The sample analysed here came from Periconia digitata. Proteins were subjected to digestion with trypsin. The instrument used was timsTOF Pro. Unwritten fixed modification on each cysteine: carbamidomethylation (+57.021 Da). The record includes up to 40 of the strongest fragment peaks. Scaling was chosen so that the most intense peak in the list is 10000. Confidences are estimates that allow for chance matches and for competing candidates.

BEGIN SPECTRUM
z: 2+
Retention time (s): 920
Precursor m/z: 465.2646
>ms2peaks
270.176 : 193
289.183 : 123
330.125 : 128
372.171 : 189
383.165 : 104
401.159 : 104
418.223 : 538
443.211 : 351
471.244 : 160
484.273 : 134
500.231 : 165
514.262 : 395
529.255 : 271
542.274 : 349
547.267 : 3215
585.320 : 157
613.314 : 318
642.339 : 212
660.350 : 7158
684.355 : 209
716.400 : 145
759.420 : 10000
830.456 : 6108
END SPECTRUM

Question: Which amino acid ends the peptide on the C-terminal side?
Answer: Lysine, i.e. K.

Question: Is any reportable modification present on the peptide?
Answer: No.

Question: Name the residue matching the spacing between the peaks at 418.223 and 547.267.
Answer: Peak-to-peak difference 129.044; matches glutamate (E), residue mass 129.043.

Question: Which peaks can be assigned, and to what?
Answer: y3 289.183; y4 418.223; y5 547.267; y6 660.350; y7 759.420; y8 830.456; b3 270.176; y5-18 529.255; y6-18 642.339; EEA internal 330.125; LEE internal 372.171; LEEA internal 443.211; VLEE internal 471.244

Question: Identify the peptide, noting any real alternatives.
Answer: VAVLEEAAK, near certain

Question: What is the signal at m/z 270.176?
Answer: Ion: b3. m/z: 270.176. Corresponds to the first 3 residues (VAV), charge 1+.

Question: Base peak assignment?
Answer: m/z 759.420, ion y7, the last 7 residues (VLEEAAK), charge 1+.